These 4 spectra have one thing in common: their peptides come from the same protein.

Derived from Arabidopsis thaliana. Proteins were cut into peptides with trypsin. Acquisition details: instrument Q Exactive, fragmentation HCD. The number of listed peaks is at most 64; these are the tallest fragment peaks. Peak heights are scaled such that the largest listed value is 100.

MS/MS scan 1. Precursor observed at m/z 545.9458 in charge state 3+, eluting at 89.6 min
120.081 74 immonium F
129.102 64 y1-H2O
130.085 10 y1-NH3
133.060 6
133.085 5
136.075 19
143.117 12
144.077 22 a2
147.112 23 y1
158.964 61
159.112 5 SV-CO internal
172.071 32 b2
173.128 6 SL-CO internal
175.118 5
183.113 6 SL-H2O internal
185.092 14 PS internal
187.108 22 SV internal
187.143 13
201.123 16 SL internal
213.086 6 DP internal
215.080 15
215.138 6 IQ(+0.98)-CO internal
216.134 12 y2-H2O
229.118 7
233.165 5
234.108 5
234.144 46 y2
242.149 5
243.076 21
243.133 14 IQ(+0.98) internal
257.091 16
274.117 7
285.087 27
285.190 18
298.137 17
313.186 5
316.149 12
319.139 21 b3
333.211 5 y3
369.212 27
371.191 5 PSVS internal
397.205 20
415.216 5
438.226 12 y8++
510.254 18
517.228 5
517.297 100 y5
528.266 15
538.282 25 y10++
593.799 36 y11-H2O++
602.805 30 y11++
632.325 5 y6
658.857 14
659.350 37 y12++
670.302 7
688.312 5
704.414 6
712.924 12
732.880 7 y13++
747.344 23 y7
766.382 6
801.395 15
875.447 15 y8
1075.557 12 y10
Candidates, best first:
1. NGFIQ(+0.98)SLKDDPSVSK (0.99)

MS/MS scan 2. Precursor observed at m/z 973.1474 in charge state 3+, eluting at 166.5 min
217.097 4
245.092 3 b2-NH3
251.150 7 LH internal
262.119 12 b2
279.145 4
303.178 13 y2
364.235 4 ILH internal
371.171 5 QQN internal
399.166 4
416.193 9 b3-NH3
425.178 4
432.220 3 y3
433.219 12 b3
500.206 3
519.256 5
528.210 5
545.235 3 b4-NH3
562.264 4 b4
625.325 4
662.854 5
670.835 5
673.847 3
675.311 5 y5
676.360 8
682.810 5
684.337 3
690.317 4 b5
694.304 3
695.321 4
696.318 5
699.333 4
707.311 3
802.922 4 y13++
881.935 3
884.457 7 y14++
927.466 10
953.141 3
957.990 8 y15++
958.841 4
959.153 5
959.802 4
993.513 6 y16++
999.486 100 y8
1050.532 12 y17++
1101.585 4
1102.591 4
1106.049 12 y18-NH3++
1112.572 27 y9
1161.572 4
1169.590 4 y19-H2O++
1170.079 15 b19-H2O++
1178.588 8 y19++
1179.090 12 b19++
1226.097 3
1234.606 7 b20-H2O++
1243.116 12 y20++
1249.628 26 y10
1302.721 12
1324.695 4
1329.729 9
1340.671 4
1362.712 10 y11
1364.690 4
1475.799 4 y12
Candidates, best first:
1. FNK(+43.01)EQQNAFYEILHLPNLNEEQR (0.90)

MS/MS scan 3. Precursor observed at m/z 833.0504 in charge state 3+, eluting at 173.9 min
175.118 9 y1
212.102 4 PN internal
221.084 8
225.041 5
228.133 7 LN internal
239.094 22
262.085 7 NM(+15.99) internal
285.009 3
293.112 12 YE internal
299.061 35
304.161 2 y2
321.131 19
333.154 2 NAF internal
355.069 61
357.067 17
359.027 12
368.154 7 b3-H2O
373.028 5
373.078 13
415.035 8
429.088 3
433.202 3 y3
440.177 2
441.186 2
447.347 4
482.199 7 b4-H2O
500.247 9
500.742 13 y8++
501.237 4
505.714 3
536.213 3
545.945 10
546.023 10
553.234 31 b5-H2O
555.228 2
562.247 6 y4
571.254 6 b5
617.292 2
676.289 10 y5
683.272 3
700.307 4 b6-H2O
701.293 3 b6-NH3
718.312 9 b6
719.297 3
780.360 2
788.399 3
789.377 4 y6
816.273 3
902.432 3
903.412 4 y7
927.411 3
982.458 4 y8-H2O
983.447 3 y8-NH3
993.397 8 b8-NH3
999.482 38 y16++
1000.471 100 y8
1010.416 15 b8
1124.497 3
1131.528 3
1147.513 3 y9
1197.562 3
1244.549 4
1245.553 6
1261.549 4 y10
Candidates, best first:
1. EQQNAFYEILNM(+15.99)PNLNEEQ(+0.98)R (0.99)

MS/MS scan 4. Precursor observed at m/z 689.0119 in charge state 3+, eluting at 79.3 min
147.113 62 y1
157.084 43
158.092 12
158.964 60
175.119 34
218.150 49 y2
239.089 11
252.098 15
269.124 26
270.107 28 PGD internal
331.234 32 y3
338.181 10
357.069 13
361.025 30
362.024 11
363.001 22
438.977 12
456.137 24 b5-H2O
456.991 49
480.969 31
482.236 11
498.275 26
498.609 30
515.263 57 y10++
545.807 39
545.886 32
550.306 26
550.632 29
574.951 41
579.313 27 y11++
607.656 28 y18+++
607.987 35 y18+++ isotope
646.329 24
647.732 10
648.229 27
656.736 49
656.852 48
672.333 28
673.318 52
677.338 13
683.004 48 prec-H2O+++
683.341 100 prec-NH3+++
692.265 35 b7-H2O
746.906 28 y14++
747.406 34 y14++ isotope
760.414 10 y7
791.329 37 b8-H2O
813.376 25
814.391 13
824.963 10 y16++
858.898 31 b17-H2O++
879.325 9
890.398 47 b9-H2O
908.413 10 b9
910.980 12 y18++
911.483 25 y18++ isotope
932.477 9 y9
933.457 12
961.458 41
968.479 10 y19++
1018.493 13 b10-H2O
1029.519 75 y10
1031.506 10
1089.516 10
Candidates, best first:
1. EDGN(+0.98)GVHVVKPGDTVNDIAK (0.95)

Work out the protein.
Immunoglobulin G-binding protein A (spa, P38507, Staphylococcus aureus).

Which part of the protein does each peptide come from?
EQQNAFYEILNMPNLNEEQR (161-180), FNKEQQNAFYEILHLPNLNEEQR (216-238), NGFIQSLKDDPSVSK (297-311), EDGNGVHVVKPGDTVNDIAK (409-428).

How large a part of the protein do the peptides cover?
Coverage by residue: 78 of 508 (15%).